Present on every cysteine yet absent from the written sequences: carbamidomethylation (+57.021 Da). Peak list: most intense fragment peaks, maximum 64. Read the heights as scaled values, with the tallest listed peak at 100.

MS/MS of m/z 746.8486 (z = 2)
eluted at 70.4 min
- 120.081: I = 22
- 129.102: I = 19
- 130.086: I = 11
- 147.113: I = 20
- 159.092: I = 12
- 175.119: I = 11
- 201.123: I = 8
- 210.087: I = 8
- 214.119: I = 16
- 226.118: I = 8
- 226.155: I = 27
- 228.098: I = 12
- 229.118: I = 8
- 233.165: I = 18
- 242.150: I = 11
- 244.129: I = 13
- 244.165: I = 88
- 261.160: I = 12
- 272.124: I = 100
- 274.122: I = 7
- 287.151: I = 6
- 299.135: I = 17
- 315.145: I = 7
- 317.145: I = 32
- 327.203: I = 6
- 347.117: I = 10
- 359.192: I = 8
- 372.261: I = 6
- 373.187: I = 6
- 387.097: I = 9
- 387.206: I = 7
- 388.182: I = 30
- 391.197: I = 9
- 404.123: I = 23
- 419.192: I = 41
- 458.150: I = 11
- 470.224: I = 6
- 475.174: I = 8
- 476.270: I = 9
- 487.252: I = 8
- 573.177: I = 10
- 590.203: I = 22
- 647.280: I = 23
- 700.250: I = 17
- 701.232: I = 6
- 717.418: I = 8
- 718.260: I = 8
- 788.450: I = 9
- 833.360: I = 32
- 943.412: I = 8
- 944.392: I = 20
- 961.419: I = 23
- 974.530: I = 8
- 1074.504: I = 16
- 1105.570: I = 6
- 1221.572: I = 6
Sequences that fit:
1. (+43.01)-DLFIQWCQDPK - secure
Elemental formula: C67H97N17O20S; Calculated mass: 1491.6817 Da; Source protein: Cleavage and polyadenylation specificity factor subunit 2 (CPSF2, Q9P2I0); Protein positions: 340-350; Organism: Homo sapiens
Assignments: 120.08 (immonium F), 129.10 (y1-H2O+), 130.09 (y1-NH3+), 147.11 (y1+), 159.09 (immonium W), 226.16 (y2-H2O+), 233.17 (int. LF-CO), 242.15 (int. IQ), 244.13 (a2+), 244.17 (y2+), 261.16 (int. LF), 272.12 (b2+), 287.15 (int. QW-CO), 315.15 (int. QW), 347.12 (int. WC), 359.19 (y3+), 391.20 (a3+), 404.12 (int. CQD), 419.19 (b3+), 470.22 (y4-NH3+), 475.17 (int. QWC), 487.25 (y4+), 590.20 (int. WCQD), 647.28 (y5+), 833.36 (y6+), 943.41 (y7-H2O+), 944.39 (y7-NH3+), 961.42 (y7+), 1074.50 (y8+), 1221.57 (y9+)

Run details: The specimen is from Homo sapiens. Sample conditions: clinical group: histologically normal; time: adult; material: CD4+ T cells; extract: basic reversed-phase peptide fractionation; method: basic reversed-phase fractionation, LTQ Orbitrap Elite; fraction: 21. The protease here was trypsin. Fragmented by HCD.